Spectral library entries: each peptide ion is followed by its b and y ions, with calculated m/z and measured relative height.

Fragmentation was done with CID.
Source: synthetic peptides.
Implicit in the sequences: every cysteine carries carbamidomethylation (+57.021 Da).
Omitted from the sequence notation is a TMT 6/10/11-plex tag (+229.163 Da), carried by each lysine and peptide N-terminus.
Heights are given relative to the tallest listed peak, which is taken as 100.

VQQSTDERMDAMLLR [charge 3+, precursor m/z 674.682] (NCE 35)
Mz:329.239, rel:5, assignment:b1;
Mz:401.287, rel:1, assignment:y3;
Mz:457.297, rel:4, assignment:b2;
Mz:503.270, rel:15, assignment:y8++;
Mz:532.328, rel:7, assignment:y4;
Mz:567.792, rel:100, assignment:y9++;
Mz:585.356, rel:5, assignment:b3;
Mz:587.307, rel:6, assignment:b8++;
Mz:603.365, rel:23, assignment:y5;
Mz:625.305, rel:4, assignment:y10++;
Mz:652.827, rel:2, assignment:b9++;
Mz:710.340, rel:30, assignment:b10++;
Mz:718.392, rel:4, assignment:y6;
Mz:719.345, rel:2, assignment:y12++;
Mz:745.859, rel:4, assignment:b11++;
Mz:773.435, rel:2, assignment:b5;
Mz:783.374, rel:2, assignment:y13++;
Mz:811.379, rel:10, assignment:b12++;
Mz:847.403, rel:8, assignment:y14++;
Mz:849.432, rel:5, assignment:y7;
Mz:867.921, rel:16, assignment:b13++;
Mz:888.462, rel:82, assignment:b6;
Mz:924.463, rel:18, assignment:b14++;
Mz:1017.505, rel:5, assignment:b7

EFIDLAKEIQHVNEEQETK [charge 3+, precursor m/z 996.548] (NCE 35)
Mz:359.213, rel:11, assignment:b1;
Mz:367.716, rel:1, assignment:y4++;
Mz:376.276, rel:9, assignment:y1;
Mz:477.323, rel:17, assignment:y2;
Mz:506.281, rel:11, assignment:b2;
Mz:606.366, rel:9, assignment:y3;
Mz:619.365, rel:9, assignment:b3;
Mz:638.389, rel:13, assignment:b7++;
Mz:671.844, rel:12, assignment:y9++;
Mz:702.911, rel:45, assignment:b8++;
Mz:734.425, rel:83, assignment:y4;
Mz:735.873, rel:27, assignment:y10++;
Mz:759.453, rel:21, assignment:b9++;
Mz:792.415, rel:5, assignment:y11++;
Mz:823.482, rel:41, assignment:b10++;
Mz:847.476, rel:10, assignment:b5;
Mz:856.936, rel:5, assignment:y12++;
Mz:863.467, rel:25, assignment:y5;
Mz:892.011, rel:73, assignment:b11++;
Mz:918.513, rel:12, assignment:b6;
Mz:941.546, rel:55, assignment:b12++;
Mz:998.567, rel:5, assignment:b13++;
Mz:1035.565, rel:9, assignment:y13++;
Mz:1063.088, rel:32, assignment:b14++;
Mz:1071.084, rel:6, assignment:y14++;
Mz:1106.553, rel:52, assignment:y7;
Mz:1127.626, rel:100, assignment:y15++;
Mz:1185.139, rel:25, assignment:y16++;
Mz:1191.639, rel:17, assignment:b16++;
Mz:1205.621, rel:25, assignment:y8;
Mz:1241.681, rel:14, assignment:y17++;
Mz:1256.160, rel:14, assignment:b17++;
Mz:1275.771, rel:4, assignment:b7;
Mz:1306.684, rel:10, assignment:b18++;
Mz:1315.215, rel:27, assignment:y18++;
Mz:1342.680, rel:25, assignment:y9;
Mz:1404.814, rel:8, assignment:b8;
Mz:1470.739, rel:6, assignment:y10;
Mz:1517.898, rel:8, assignment:b9;
Mz:1583.823, rel:3, assignment:y11;
Mz:1645.957, rel:10, assignment:b10;
Mz:1712.865, rel:2, assignment:y12

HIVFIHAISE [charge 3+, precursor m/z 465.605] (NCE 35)
Mz:148.060, rel:5, assignment:y1;
Mz:235.092, rel:24, assignment:y2;
Mz:240.660, rel:4, assignment:b2++;
Mz:290.194, rel:20, assignment:b3++;
Mz:348.177, rel:1, assignment:y3;
Mz:363.729, rel:4, assignment:b4++;
Mz:367.229, rel:14, assignment:b1;
Mz:408.716, rel:4, assignment:y7++;
Mz:419.214, rel:2, assignment:y4;
Mz:420.271, rel:2, assignment:b5++;
Mz:480.313, rel:21, assignment:b2;
Mz:488.800, rel:12, assignment:b6++;
Mz:524.319, rel:49, assignment:b7++;
Mz:556.273, rel:2, assignment:y5;
Mz:579.382, rel:4, assignment:b3;
Mz:580.861, rel:100, assignment:b8++;
Mz:624.377, rel:41, assignment:b9++;
Mz:669.357, rel:5, assignment:y6;
Mz:726.450, rel:1, assignment:b4;
Mz:816.425, rel:19, assignment:y7;
Mz:839.534, rel:3, assignment:b5;
Mz:915.493, rel:2, assignment:y8

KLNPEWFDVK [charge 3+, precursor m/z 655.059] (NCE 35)
Mz:294.218, rel:6, assignment:b1++;
Mz:350.760, rel:10, assignment:b2++;
Mz:376.276, rel:23, assignment:y1;
Mz:407.781, rel:71, assignment:b3++;
Mz:456.308, rel:8, assignment:b4++;
Mz:462.263, rel:1, assignment:y5++;
Mz:475.344, rel:68, assignment:y2;
Mz:520.829, rel:100, assignment:b5++;
Mz:575.311, rel:11, assignment:y7++;
Mz:587.428, rel:6, assignment:b1;
Mz:590.371, rel:38, assignment:y3;
Mz:613.869, rel:51, assignment:b6++;
Mz:687.403, rel:20, assignment:b7++;
Mz:700.512, rel:4, assignment:b2;
Mz:737.440, rel:44, assignment:y4;
Mz:744.916, rel:69, assignment:b8++;
Mz:794.450, rel:9, assignment:b9++;
Mz:814.555, rel:26, assignment:b3;
Mz:923.519, rel:40, assignment:y5;
Mz:1040.651, rel:9, assignment:b5;
Mz:1052.561, rel:3, assignment:y6;
Mz:1149.614, rel:16, assignment:y7;
Mz:1226.730, rel:2, assignment:b6;
Mz:1263.657, rel:2, assignment:y8;
Mz:1488.825, rel:1, assignment:b8

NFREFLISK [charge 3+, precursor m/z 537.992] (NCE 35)
Mz:288.700, rel:2, assignment:y3++;
Mz:324.195, rel:21, assignment:b3++;
Mz:344.213, rel:7, assignment:b1;
Mz:345.242, rel:1, assignment:y4++;
Mz:376.276, rel:22, assignment:y1;
Mz:388.716, rel:24, assignment:b4++;
Mz:418.776, rel:2, assignment:y5++;
Mz:462.250, rel:21, assignment:b5++;
Mz:463.308, rel:100, assignment:y2;
Mz:491.282, rel:7, assignment:b2;
Mz:518.792, rel:38, assignment:b6++;
Mz:561.348, rel:16, assignment:y7++;
Mz:575.335, rel:31, assignment:b7++;
Mz:576.392, rel:64, assignment:y3;
Mz:618.851, rel:13, assignment:b8++;
Mz:634.882, rel:16, assignment:y8++;
Mz:689.476, rel:19, assignment:y4;
Mz:776.425, rel:1, assignment:b4;
Mz:836.544, rel:14, assignment:y5;
Mz:923.494, rel:2, assignment:b5;
Mz:965.587, rel:8, assignment:y6;
Mz:1036.578, rel:7, assignment:b6;
Mz:1149.662, rel:5, assignment:b7

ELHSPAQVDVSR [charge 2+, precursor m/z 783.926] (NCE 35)
Mz:262.151, rel:4, assignment:y2;
Mz:359.213, rel:57, assignment:b1;
Mz:361.219, rel:54, assignment:y3;
Mz:432.742, rel:3, assignment:b6++;
Mz:472.297, rel:58, assignment:b2;
Mz:476.246, rel:8, assignment:y4;
Mz:496.772, rel:7, assignment:b7++;
Mz:546.306, rel:12, assignment:b8++;
Mz:548.281, rel:3, assignment:y10++;
Mz:575.315, rel:5, assignment:y5;
Mz:603.819, rel:35, assignment:b9++;
Mz:604.823, rel:3, assignment:y11++;
Mz:609.356, rel:54, assignment:b3;
Mz:653.354, rel:5, assignment:b10++;
Mz:696.388, rel:64, assignment:b4;
Mz:696.870, rel:19, assignment:b11++;
Mz:703.373, rel:10, assignment:y6;
Mz:774.410, rel:61, assignment:y7;
Mz:793.441, rel:2, assignment:b5;
Mz:864.478, rel:6, assignment:b6;
Mz:871.463, rel:100, assignment:y8;
Mz:958.495, rel:85, assignment:y9;
Mz:992.536, rel:9, assignment:b7;
Mz:1091.605, rel:9, assignment:b8;
Mz:1095.554, rel:72, assignment:y10;
Mz:1206.632, rel:64, assignment:b9;
Mz:1208.638, rel:39, assignment:y11;
Mz:1305.700, rel:5, assignment:b10;
Mz:1392.732, rel:8, assignment:b11

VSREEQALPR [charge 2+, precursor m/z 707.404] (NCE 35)
Mz:272.172, rel:26, assignment:y2;
Mz:329.239, rel:20, assignment:b1;
Mz:385.256, rel:9, assignment:y3;
Mz:416.271, rel:16, assignment:b2;
Mz:456.293, rel:12, assignment:y4;
Mz:479.761, rel:20, assignment:b6++;
Mz:499.773, rel:4, assignment:y8++;
Mz:515.280, rel:32, assignment:b7++;
Mz:543.289, rel:7, assignment:y9++;
Mz:571.822, rel:54, assignment:b8++;
Mz:572.372, rel:100, assignment:b3;
Mz:584.352, rel:96, assignment:y5;
Mz:620.348, rel:35, assignment:b9++;
Mz:701.414, rel:18, assignment:b4;
Mz:713.394, rel:24, assignment:y6;
Mz:830.457, rel:77, assignment:b5;
Mz:842.437, rel:33, assignment:y7;
Mz:958.516, rel:12, assignment:b6;
Mz:998.538, rel:2, assignment:y8;
Mz:1029.553, rel:26, assignment:b7;
Mz:1085.570, rel:6, assignment:y9;
Mz:1142.637, rel:82, assignment:b8;
Mz:1239.689, rel:27, assignment:b9

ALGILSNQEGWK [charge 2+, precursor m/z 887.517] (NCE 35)
Mz:301.207, rel:30, assignment:b1;
Mz:376.276, rel:43, assignment:y1;
Mz:414.291, rel:39, assignment:b2;
Mz:471.313, rel:66, assignment:b3;
Mz:562.355, rel:18, assignment:y2;
Mz:584.397, rel:100, assignment:b4;
Mz:619.377, rel:91, assignment:y3;
Mz:697.481, rel:79, assignment:b5;
Mz:737.417, rel:5, assignment:y11++;
Mz:748.419, rel:26, assignment:y4;
Mz:784.513, rel:28, assignment:b6;
Mz:876.478, rel:9, assignment:y5;
Mz:898.556, rel:12, assignment:b7;
Mz:990.521, rel:35, assignment:y6;
Mz:1026.615, rel:18, assignment:b8;
Mz:1077.553, rel:94, assignment:y7;
Mz:1155.657, rel:56, assignment:b9;
Mz:1190.637, rel:85, assignment:y8;
Mz:1212.679, rel:12, assignment:b10;
Mz:1303.721, rel:14, assignment:y9;
Mz:1360.742, rel:58, assignment:y10;
Mz:1398.758, rel:26, assignment:b11;
Mz:1473.826, rel:29, assignment:y11

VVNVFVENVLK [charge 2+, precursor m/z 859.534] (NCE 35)
Mz:329.239, rel:63, assignment:b1;
Mz:376.276, rel:69, assignment:y1;
Mz:428.307, rel:44, assignment:b2;
Mz:489.360, rel:54, assignment:y2;
Mz:542.350, rel:100, assignment:b3;
Mz:588.428, rel:20, assignment:y3;
Mz:641.418, rel:87, assignment:b4;
Mz:695.419, rel:3, assignment:y10++;
Mz:702.471, rel:65, assignment:y4;
Mz:788.487, rel:70, assignment:b5;
Mz:831.514, rel:65, assignment:y5;
Mz:887.555, rel:35, assignment:b6;
Mz:930.582, rel:41, assignment:y6;
Mz:1016.598, rel:27, assignment:b7;
Mz:1077.651, rel:70, assignment:y7;
Mz:1130.641, rel:14, assignment:b8;
Mz:1176.719, rel:14, assignment:y8;
Mz:1229.709, rel:18, assignment:b9;
Mz:1290.762, rel:20, assignment:y9;
Mz:1342.793, rel:10, assignment:b10;
Mz:1389.830, rel:20, assignment:y10

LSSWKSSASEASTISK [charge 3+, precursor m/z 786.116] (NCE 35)
Mz:343.254, rel:9, assignment:b1;
Mz:376.276, rel:24, assignment:y1;
Mz:430.286, rel:6, assignment:b2;
Mz:463.308, rel:56, assignment:y2;
Mz:517.318, rel:8, assignment:b3;
Mz:530.831, rel:22, assignment:b5++;
Mz:561.814, rel:1, assignment:y9++;
Mz:574.347, rel:11, assignment:b6++;
Mz:576.392, rel:26, assignment:y3;
Mz:617.863, rel:23, assignment:b7++;
Mz:648.846, rel:1, assignment:y11++;
Mz:653.382, rel:35, assignment:b8++;
Mz:677.440, rel:25, assignment:y4;
Mz:696.898, rel:32, assignment:b9++;
Mz:703.398, rel:7, assignment:b4;
Mz:761.419, rel:100, assignment:b10++;
Mz:764.472, rel:80, assignment:y5;
Mz:796.938, rel:45, assignment:b11++;
Mz:827.475, rel:9, assignment:y12++;
Mz:835.509, rel:35, assignment:y6;
Mz:840.454, rel:47, assignment:b12++;
Mz:890.978, rel:36, assignment:b13++;
Mz:920.514, rel:10, assignment:y13++;
Mz:947.520, rel:41, assignment:b14++;
Mz:964.030, rel:7, assignment:y14++;
Mz:964.551, rel:16, assignment:y7;
Mz:991.036, rel:26, assignment:b15++;
Mz:1007.547, rel:39, assignment:y15++;
Mz:1051.583, rel:16, assignment:y8;
Mz:1060.656, rel:3, assignment:b5;
Mz:1122.620, rel:8, assignment:y9;
Mz:1147.688, rel:2, assignment:b6;
Mz:1209.652, rel:3, assignment:y10;
Mz:1296.684, rel:5, assignment:y11;
Mz:1305.757, rel:2, assignment:b8;
Mz:1521.831, rel:1, assignment:b10

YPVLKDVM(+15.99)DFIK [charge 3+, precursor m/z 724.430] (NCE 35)
Mz:376.276, rel:20, assignment:y1;
Mz:393.234, rel:30, assignment:b1;
Mz:489.360, rel:10, assignment:y2;
Mz:587.865, rel:100, assignment:b6++;
Mz:589.355, rel:10, assignment:b3;
Mz:636.428, rel:60, assignment:y3;
Mz:637.400, rel:40, assignment:b7++;
Mz:702.439, rel:50, assignment:b4;
Mz:751.455, rel:10, assignment:y4;
Mz:768.431, rel:50, assignment:b9++;
Mz:841.965, rel:10, assignment:b10++;
Mz:890.028, rel:80, assignment:y11++;
Mz:898.491, rel:10, assignment:y5;
Mz:997.559, rel:10, assignment:y6

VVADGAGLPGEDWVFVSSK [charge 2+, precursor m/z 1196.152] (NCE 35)
Mz:376.276, rel:5, assignment:y1;
Mz:428.307, rel:10, assignment:b2;
Mz:463.308, rel:6, assignment:y2;
Mz:499.344, rel:7, assignment:b3;
Mz:550.340, rel:19, assignment:y3;
Mz:614.371, rel:66, assignment:b4;
Mz:649.408, rel:8, assignment:y4;
Mz:671.393, rel:9, assignment:b5;
Mz:740.388, rel:2, assignment:y11++;
Mz:742.430, rel:18, assignment:b6;
Mz:796.477, rel:21, assignment:y5;
Mz:796.930, rel:9, assignment:y12++;
Mz:799.451, rel:42, assignment:b7;
Mz:889.470, rel:1, assignment:y15++;
Mz:895.545, rel:8, assignment:y6;
Mz:912.535, rel:81, assignment:b8;
Mz:982.502, rel:1, assignment:y17++;
Mz:1009.588, rel:2, assignment:b9;
Mz:1066.609, rel:3, assignment:b10;
Mz:1081.624, rel:35, assignment:y7;
Mz:1310.679, rel:21, assignment:b12;
Mz:1325.694, rel:2, assignment:y9;
Mz:1382.715, rel:4, assignment:y10;
Mz:1479.768, rel:100, assignment:y11;
Mz:1496.758, rel:3, assignment:b13;
Mz:1592.852, rel:5, assignment:y12;
Mz:1595.827, rel:10, assignment:b14;
Mz:1649.874, rel:16, assignment:y13;
Mz:1720.911, rel:4, assignment:y14;
Mz:1742.895, rel:5, assignment:b15;
Mz:1777.932, rel:41, assignment:y15;
Mz:1841.964, rel:8, assignment:b16;
Mz:1892.959, rel:4, assignment:y16;
Mz:1928.996, rel:2, assignment:b17;
Mz:1963.996, rel:5, assignment:y17

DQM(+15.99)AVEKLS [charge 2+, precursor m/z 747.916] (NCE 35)
Mz:345.197, rel:67, assignment:b1;
Mz:473.256, rel:33, assignment:b2;
Mz:576.392, rel:67, assignment:y3;
Mz:620.291, rel:11, assignment:b3;
Mz:638.852, rel:67, assignment:b7++;
Mz:691.328, rel:11, assignment:b4;
Mz:695.394, rel:100, assignment:b8++;
Mz:705.434, rel:33, assignment:y4;
Mz:790.397, rel:22, assignment:b5;
Mz:804.503, rel:22, assignment:y5;
Mz:875.540, rel:33, assignment:y6;
Mz:919.439, rel:33, assignment:b6;
Mz:1150.634, rel:22, assignment:y8;
Mz:1276.697, rel:22, assignment:b7

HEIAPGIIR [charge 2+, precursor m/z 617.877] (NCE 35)
Mz:175.119, rel:5, assignment:y1;
Mz:229.658, rel:2, assignment:y4++;
Mz:288.203, rel:3, assignment:y2;
Mz:340.700, rel:4, assignment:b4++;
Mz:367.229, rel:55, assignment:b1;
Mz:389.226, rel:1, assignment:b5++;
Mz:401.287, rel:3, assignment:y3;
Mz:417.737, rel:20, assignment:b6++;
Mz:458.309, rel:2, assignment:y4;
Mz:474.279, rel:12, assignment:b7++;
Mz:496.272, rel:79, assignment:b2;
Mz:530.821, rel:4, assignment:b8++;
Mz:555.361, rel:35, assignment:y5;
Mz:609.356, rel:68, assignment:b3;
Mz:626.398, rel:30, assignment:y6;
Mz:680.393, rel:71, assignment:b4;
Mz:739.482, rel:100, assignment:y7;
Mz:777.446, rel:1, assignment:b5;
Mz:834.467, rel:9, assignment:b6;
Mz:868.525, rel:79, assignment:y8;
Mz:947.551, rel:31, assignment:b7;
Mz:1060.635, rel:31, assignment:b8